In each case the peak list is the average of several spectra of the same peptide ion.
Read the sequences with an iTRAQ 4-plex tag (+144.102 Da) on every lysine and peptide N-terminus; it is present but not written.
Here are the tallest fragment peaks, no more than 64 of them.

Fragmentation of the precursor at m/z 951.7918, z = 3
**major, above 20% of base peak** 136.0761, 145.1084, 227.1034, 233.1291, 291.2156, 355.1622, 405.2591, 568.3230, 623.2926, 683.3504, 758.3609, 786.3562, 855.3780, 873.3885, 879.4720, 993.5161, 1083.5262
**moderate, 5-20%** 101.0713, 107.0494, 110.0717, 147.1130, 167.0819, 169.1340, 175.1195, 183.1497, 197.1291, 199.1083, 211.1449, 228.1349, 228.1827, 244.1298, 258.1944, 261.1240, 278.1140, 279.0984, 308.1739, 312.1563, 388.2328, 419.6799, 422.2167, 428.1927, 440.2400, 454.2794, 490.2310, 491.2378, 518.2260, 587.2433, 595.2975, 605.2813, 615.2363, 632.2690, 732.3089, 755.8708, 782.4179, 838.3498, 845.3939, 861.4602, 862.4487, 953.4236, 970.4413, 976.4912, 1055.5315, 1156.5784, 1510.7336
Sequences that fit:
1. YNSNYSPIPYPEQYNPVDYNK - 99%
Modifications: only the fixed ones
Formula: C126[13C]6H185N29[15N]2O40
Theoretical neutral mass: 2852.3537 Da
Share of listed intensity explained: 89%
Backbone bonds with an ion: 16 of 20
Peak annotations:
mz,ion
101.0713,imm Q
136.0761,imm Y
145.1084,whole tag
169.1340,int(PV-CO)
183.1497,int(PI-CO)
197.1291,int(PV)
199.1083,int(PE-CO)
211.1449,int(PI)
227.1034,int(PE)
233.1291,int(PY-CO)
261.1240,int(PY)
278.1140,int(NY)
279.0984,int(DY)
291.2156,y1
308.1739,b1
312.1563,int(PVD)
355.1622,int(PEQ)
388.2328,y2-NH3
405.2591,y2
422.2167,b2
440.2400,y6²⁺
491.2378,b3-H2O
518.2260,int(YPEQ)
568.3230,y3
595.2975,a4
605.2813,b4-H2O
623.2926,b4
632.2690,int(PEQYN)
683.3504,y4
755.8708,y11²⁺
758.3609,a5
782.4179,y5
786.3562,b5
845.3939,a6
855.3780,b6-H2O
861.4602,y6-H2O
862.4487,y6-NH3
873.3885,b6
879.4720,y6
953.4236,b7-NH3
970.4413,b7
976.4912,y7-NH3
993.5161,y7
1055.5315,a8
1083.5262,b8
1156.5784,y8
1510.7336,y11

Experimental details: Biological source: Plasmodium falciparum. Fragmented by HCD.